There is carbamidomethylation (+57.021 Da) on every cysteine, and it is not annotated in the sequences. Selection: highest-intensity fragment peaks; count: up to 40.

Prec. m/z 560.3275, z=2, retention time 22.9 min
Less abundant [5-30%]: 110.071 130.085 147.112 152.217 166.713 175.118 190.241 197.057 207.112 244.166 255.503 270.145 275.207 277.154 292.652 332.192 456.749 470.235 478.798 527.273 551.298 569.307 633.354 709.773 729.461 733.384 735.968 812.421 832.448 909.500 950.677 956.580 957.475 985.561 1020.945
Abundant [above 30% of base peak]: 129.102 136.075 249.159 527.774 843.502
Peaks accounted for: y_1-H2O 129.10; y_1-NH3 130.09; immonium Y 136.08; y_1 147.11; a_2 249.16; y_2 275.21; b_2 277.15; internal LNNQ 470.24; y_8²⁺ 478.80; y_6 729.46; y_7 843.50; y_8 956.58
Match: YLNNQIVKK
Match probability: 98%
Modified residues: none
Monoisotopic mass: 1118.6448 Da
Cleavages seen: 5 of 8
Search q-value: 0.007
From protein: histidine kinase (Fjoh_3354, A5FEK4)
Taxon: Flavobacterium johnsoniae
Neutral mass: 1118.640 Da

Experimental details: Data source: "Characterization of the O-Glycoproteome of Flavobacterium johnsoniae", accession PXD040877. This one is from Flavobacterium johnsoniae UW101. Conditions of this sample: strain: UW101; extract: SDS-PAGE gel bands, trypsin digest. Proteins were cut into peptides with trypsin. Measurements were performed with Orbitrap Fusion Lumos as the instrument.